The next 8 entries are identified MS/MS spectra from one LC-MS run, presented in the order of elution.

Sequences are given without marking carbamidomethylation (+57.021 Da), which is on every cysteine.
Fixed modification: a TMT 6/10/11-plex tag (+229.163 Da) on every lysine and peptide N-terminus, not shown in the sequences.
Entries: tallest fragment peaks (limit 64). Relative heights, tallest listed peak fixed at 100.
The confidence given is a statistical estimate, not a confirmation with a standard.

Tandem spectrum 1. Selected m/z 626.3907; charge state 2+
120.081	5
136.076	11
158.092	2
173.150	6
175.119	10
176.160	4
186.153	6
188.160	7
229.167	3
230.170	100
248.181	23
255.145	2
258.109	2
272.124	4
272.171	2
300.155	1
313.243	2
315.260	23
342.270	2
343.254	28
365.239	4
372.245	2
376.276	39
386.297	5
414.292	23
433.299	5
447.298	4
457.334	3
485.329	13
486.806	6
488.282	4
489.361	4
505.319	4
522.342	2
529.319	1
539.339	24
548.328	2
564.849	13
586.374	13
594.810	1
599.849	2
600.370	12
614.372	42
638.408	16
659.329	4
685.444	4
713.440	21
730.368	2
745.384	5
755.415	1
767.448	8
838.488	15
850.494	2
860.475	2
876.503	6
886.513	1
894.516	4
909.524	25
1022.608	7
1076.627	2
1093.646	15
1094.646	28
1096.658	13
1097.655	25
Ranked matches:
#1 LAAEVYK [very strong]
Matched intensity: 63%
Cleavages seen: 6 of 6
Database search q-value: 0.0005
From protein: Afadin (AFDN, P55196)
Annotated peaks: 376.276 (y1 +K) | 539.339 (y2 +Y) | 638.408 (y3 +V) | 767.448 (y4 +E) | 838.488 (y5 +A) | 909.524 (y6 +A) | 343.254 (b1 +L) | 414.292 (b2 +A) | 485.329 (b3 +A) | 614.372 (b4 +E) | 713.440 (b5 +V) | 876.503 (b6 +Y) | 315.260 (a1) | 386.297 (a2) | 457.334 (a3) | 586.374 (a4) | 685.444 (a5) | 272.124 (internal AAE) | 300.155 (internal AEV) | 136.076 (Imm-Y) | 230.170 (intact tag)

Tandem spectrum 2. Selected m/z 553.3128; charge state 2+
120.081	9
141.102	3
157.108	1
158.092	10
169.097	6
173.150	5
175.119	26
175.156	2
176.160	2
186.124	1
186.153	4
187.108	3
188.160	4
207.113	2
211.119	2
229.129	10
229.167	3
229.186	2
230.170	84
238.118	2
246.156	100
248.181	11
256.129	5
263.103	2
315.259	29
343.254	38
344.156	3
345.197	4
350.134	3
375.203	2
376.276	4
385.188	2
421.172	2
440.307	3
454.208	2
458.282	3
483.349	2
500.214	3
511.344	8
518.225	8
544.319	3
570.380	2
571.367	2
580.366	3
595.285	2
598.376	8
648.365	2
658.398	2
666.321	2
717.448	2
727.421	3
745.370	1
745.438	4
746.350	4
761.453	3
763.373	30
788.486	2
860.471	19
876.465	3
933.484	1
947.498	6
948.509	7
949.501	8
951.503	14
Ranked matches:
#1 LPASFDAR [very strong]
Matched intensity: 79%
Cleavages seen: 7 of 7
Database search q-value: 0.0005
From protein: Cathepsin B (CTSB, P07858)
Annotated peaks: 175.119 (y1 +R) | 246.156 (y2 +A) | 595.285 (y5 +SFD) | 666.321 (y6 +A) | 763.373 (y7 +P) | 343.254 (b1 +L) | 440.307 (b2 +P) | 511.344 (b3 +A) | 598.376 (b4 +S) | 745.438 (b5 +F) | 860.471 (b6 +D) | 157.108 (y1-H2O) | 158.092 (y1-NH3) | 229.129 (y2-NH3) | 344.156 (y3-NH3) | 746.350 (y7-NH3) | 580.366 (b4-H2O) | 315.259 (a1) | 483.349 (a3) | 570.380 (a4) | 717.448 (a5) | 141.102 (internal PA-CO) | 169.097 (internal PA) | 238.118 (internal PAS-H2O) | 256.129 (internal PAS) | 263.103 (internal FD) | 350.134 (internal SFD) | 421.172 (internal ASFD) | 518.225 (internal PASFD) | 120.081 (Imm-F) | 230.170 (intact tag)
Likely co-fragmented peptide: DLLSSVSR (2+), giving 458.282 (b2) | 571.367 (b3) | 648.365 (y6) | 658.398 (b4) | 761.453 (y7)

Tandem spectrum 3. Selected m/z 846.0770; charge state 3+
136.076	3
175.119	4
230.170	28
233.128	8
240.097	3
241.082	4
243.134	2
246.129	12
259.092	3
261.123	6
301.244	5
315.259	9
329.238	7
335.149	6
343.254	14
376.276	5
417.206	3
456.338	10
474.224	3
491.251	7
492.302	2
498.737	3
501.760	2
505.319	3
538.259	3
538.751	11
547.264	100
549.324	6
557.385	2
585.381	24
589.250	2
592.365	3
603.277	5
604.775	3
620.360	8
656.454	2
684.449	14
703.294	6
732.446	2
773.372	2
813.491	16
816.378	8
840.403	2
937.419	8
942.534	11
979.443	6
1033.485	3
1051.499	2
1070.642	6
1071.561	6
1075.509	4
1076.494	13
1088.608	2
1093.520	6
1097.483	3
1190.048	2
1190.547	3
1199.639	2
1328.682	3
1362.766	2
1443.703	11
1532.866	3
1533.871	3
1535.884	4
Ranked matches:
#1 IIEVEEEQEDPYLNDRCR [very strong]
Matched intensity: 81%
Cleavages seen: 14 of 17
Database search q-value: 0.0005
From protein: Fibulin-1 (FBLN1, P23142)
Annotated peaks: 175.119 (y1 +R) | 335.149 (y2 +C) | 491.251 (y3 +R) | 246.129 (y3²⁺) | 417.206 (y6²⁺ +LND) | 498.737 (y7²⁺ +Y) | 1093.520 (y8 +P) | 547.264 (y8²⁺) | 604.775 (y9²⁺ +D) | 1097.483 (y17²⁺) | 343.254 (b1 +I) | 456.338 (b2 +I) | 585.381 (b3 +E) | 684.449 (b4 +V) | 813.491 (b5 +E) | 942.534 (b6 +E) | 1199.639 (b8 +EQ) | 1328.682 (b9 +E) | 1443.703 (b10 +D) | 474.224 (y3-NH3) | 589.250 (y4-NH3) | 703.294 (y5-NH3) | 816.378 (y6-NH3) | 979.443 (y7-NH3) | 1075.509 (y8-H2O) | 1076.494 (y8-NH3) | 538.259 (y8-H2O²⁺) | 538.751 (y8-NH3²⁺) | 1190.547 (y9-H2O) | 315.259 (a1) | 557.385 (a3) | 656.454 (a4) | 840.403 (precursor-NH3³⁺) | 233.128 (internal PY-CO) | 241.082 (internal EE-H2O) | 243.134 (internal IE) | 259.092 (internal EE) | 261.123 (internal PY) | 603.277 (internal PYLND) | 136.076 (Imm-Y) | 230.170 (intact tag)

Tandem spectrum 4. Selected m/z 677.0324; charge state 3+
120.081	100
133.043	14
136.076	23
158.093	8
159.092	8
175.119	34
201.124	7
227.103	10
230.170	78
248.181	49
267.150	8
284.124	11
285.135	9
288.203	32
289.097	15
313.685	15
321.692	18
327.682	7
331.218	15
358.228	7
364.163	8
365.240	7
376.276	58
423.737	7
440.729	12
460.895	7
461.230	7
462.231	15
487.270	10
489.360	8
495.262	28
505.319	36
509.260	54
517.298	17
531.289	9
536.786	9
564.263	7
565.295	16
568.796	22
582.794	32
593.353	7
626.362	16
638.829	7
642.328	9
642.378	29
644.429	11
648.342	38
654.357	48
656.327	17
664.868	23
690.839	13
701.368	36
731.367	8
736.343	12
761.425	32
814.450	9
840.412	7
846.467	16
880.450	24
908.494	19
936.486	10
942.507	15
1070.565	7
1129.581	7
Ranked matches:
#1 QEVDLQQLIRDSAER [strong]
Matched intensity: 19%
Cleavages seen: 8 of 14
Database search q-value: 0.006
From protein: Gasdermin-E (GSDME, O60443)
Annotated peaks: 175.119 (y1 +R) | 462.231 (y4 +SAE) | 664.868 (y11²⁺) | 358.228 (b1 +Q) | 487.270 (b2 +E) | 701.368 (b4 +VD) | 814.450 (b5 +L) | 942.507 (b6 +Q) | 1070.565 (b7 +Q) | 158.093 (y1-NH3) | 230.170 (intact tag)

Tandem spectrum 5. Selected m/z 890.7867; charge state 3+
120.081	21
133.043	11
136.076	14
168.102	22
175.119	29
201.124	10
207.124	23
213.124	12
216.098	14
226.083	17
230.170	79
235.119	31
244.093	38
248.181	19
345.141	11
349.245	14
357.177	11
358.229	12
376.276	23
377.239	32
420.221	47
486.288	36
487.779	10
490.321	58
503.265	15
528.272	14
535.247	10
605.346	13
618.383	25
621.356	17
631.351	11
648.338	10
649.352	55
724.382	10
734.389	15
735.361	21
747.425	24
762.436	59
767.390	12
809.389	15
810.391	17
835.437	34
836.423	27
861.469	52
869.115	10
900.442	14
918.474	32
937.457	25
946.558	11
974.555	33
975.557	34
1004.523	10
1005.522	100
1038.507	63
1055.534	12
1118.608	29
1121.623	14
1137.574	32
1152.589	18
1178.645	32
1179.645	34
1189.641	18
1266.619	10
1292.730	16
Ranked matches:
#1 QQYLQDLATNEVTTTSLDSASR [very strong]
Matched intensity: 43%
Cleavages seen: 16 of 21
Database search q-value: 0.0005
From protein: Signal-induced proliferation-associated protein 1 (SIPA1, Q96FS4)
Annotated peaks: 175.119 (y1 +R) | 420.221 (y4 +SAS) | 535.247 (y5 +D) | 648.338 (y6 +L) | 735.361 (y7 +S) | 937.457 (y9 +TT) | 1038.507 (y10 +T) | 1137.574 (y11 +V) | 1266.619 (y12 +E) | 358.229 (b1 +Q) | 486.288 (b2 +Q) | 649.352 (b3 +Y) | 762.436 (b4 +L) | 1005.522 (b6 +QD) | 1118.608 (b7 +L) | 1189.641 (b8 +A) | 621.356 (a3) | 345.141 (internal TNE) | 357.177 (internal LQD) | 136.076 (Imm-Y) | 230.170 (intact tag)

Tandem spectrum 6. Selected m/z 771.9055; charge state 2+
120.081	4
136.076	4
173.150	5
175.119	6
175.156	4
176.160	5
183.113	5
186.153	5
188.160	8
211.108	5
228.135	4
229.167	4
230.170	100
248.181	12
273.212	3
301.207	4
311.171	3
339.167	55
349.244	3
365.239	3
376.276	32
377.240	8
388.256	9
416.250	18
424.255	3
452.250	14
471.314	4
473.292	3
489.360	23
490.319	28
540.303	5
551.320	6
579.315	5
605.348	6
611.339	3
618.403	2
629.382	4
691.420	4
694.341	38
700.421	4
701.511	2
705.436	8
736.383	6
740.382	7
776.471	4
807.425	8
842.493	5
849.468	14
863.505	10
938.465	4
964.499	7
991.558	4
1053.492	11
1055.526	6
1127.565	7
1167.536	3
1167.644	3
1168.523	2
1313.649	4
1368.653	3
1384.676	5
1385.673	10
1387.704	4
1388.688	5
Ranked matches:
#1 WYDLMDNK [very strong]
Matched intensity: 51%
Cleavages seen: 7 of 7
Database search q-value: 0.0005
From protein: Extended synaptotagmin-1 (ESYT1, Q9BSJ8)
Annotated peaks: 376.276 (y1 +K) | 490.319 (y2 +N) | 605.348 (y3 +D) | 736.383 (y4 +M) | 849.468 (y5 +L) | 964.499 (y6 +D) | 1127.565 (y7 +Y) | 416.250 (b1 +W) | 579.315 (b2 +Y) | 694.341 (b3 +D) | 807.425 (b4 +L) | 938.465 (b5 +M) | 1053.492 (b6 +D) | 1167.536 (b7 +N) | 473.292 (y2-NH3) | 388.256 (a1) | 551.320 (a2) | 136.076 (Imm-Y) | 230.170 (intact tag)

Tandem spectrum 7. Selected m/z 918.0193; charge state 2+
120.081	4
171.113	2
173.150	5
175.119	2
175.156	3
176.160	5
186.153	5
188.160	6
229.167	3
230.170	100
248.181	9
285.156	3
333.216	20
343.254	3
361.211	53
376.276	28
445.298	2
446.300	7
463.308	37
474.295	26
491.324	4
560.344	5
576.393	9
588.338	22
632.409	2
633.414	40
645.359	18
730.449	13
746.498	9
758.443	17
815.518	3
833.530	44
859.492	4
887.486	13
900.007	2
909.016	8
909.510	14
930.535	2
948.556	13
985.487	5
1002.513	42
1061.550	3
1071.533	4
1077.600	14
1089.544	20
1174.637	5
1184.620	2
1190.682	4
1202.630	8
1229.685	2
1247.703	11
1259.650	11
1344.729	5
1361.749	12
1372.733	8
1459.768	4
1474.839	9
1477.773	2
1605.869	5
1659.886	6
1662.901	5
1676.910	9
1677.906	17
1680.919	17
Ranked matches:
#1 MLNGLEDSIGLSK [very strong]
Matched intensity: 85%
Cleavages seen: 12 of 12
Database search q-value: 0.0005
From protein: Leucine-rich PPR motif-containing protein, mitochondrial (LRPPRC, P42704)
Annotated peaks: 376.276 (y1 +K) | 463.308 (y2 +S) | 576.393 (y3 +L) | 633.414 (y4 +G) | 746.498 (y5 +I) | 833.530 (y6 +S) | 948.556 (y7 +D) | 1077.600 (y8 +E) | 1190.682 (y9 +L) | 1247.703 (y10 +G) | 1361.749 (y11 +N) | 1474.839 (y12 +L) | 361.211 (b1 +M) | 474.295 (b2 +L) | 588.338 (b3 +N) | 645.359 (b4 +G) | 758.443 (b5 +L) | 887.486 (b6 +E) | 1002.513 (b7 +D) | 1089.544 (b8 +S) | 1202.630 (b9 +I) | 1259.650 (b10 +G) | 1372.733 (b11 +L) | 1459.768 (b12 +S) | 445.298 (y2-H2O) | 815.518 (y6-H2O) | 1229.685 (y10-H2O) | 1344.729 (y11-NH3) | 985.487 (b7-NH3) | 1071.533 (b8-H2O) | 1184.620 (b9-H2O) | 333.216 (a1) | 446.300 (a2) | 560.344 (a3) | 730.449 (a5) | 859.492 (a6) | 1061.550 (a8) | 1174.637 (a9) | 909.016 (precursor-H2O²⁺) | 909.510 (precursor-NH3²⁺) | 171.113 (internal GL) | 285.156 (internal LNG) | 230.170 (intact tag)

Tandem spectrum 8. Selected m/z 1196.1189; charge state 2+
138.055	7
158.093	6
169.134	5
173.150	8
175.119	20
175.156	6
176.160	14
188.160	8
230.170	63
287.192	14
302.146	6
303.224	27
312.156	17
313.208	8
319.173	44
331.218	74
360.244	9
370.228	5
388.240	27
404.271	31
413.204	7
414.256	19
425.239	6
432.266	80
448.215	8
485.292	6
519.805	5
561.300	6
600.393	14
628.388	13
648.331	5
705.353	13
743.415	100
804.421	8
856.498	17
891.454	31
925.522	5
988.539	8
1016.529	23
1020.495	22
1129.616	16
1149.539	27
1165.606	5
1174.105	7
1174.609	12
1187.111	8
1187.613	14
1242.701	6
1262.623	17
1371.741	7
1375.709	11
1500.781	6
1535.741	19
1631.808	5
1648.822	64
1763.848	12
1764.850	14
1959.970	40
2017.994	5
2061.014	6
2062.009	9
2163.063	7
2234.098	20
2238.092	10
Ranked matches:
#1 TTPVDLCLLEESVGSLEGSR [very strong]
Matched intensity: 83%
Cleavages seen: 17 of 19
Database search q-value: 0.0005
From protein: Protein mono-ADP-ribosyltransferase PARP4 (PARP4, Q9UKK3)
Annotated peaks: 175.119 (y1 +R) | 319.173 (y3 +GS) | 448.215 (y4 +E) | 561.300 (y5 +L) | 648.331 (y6 +S) | 705.353 (y7 +G) | 804.421 (y8 +V) | 891.454 (y9 +S) | 1020.495 (y10 +E) | 1149.539 (y11 +E) | 1262.623 (y12 +L) | 1375.709 (y13 +L) | 1535.741 (y14 +C) | 1648.822 (y15 +L) | 1763.848 (y16 +D) | 1959.970 (y18 +PV) | 2061.014 (y19 +T) | 331.218 (b1 +T) | 432.266 (b2 +T) | 628.388 (b4 +PV) | 743.415 (b5 +D) | 856.498 (b6 +L) | 1016.529 (b7 +C) | 1129.616 (b8 +L) | 1242.701 (b9 +L) | 1371.741 (b10 +E) | 1500.781 (b11 +E) | 158.093 (y1-NH3) | 302.146 (y3-NH3) | 1631.808 (y15-NH3) | 414.256 (b2-H2O) | 303.224 (a1) | 404.271 (a2) | 600.393 (a4) | 988.539 (a7) | 1187.111 (precursor-H2O²⁺) | 1187.613 (precursor-NH3²⁺) | 312.156 (internal PVD) | 413.204 (internal TPVD) | 425.239 (internal PVDL) | 230.170 (intact tag) | 1764.850 (y16 isotope) | 2062.009 (y19 isotope)

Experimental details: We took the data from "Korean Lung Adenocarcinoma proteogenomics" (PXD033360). The sample was prepared from Homo sapiens. Proteins were digested with trypsin. Data were collected with HCD fragmentation on Q Exactive.